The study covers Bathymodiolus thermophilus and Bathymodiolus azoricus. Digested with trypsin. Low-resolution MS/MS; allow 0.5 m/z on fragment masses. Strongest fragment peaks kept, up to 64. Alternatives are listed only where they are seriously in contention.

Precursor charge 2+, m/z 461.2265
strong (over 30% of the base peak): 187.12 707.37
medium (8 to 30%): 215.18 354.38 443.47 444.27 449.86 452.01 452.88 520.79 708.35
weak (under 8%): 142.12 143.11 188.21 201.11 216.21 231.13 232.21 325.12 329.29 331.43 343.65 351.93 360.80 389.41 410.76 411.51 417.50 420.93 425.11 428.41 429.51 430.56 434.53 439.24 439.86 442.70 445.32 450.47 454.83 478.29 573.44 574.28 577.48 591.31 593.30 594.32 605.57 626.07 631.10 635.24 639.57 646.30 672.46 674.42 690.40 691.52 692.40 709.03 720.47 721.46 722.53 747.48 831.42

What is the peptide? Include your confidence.
TINDM[Oxidation]VGR
How sure: 99%

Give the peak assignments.
187.12 a2; 215.18 b2; 232.21 y2; 329.29 b3; 331.43 y3; 354.38 y6²⁺; 444.27 b4; 445.32 b4+i; 452.01 precursor-H2O²⁺; 478.29 y4; 593.30 y5; 594.32 y5+i; 690.40 b6; 707.37 y6; 708.35 y6+i

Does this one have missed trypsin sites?
No missed cleavages.

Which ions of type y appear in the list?
y2, y3, y4, y5 and y6.

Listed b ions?
b2, b3, b4 and b6.

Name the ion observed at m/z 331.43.
Ion: y3. m/z: 331.43. Corresponds to the last 3 residues (VGR), charge 1+.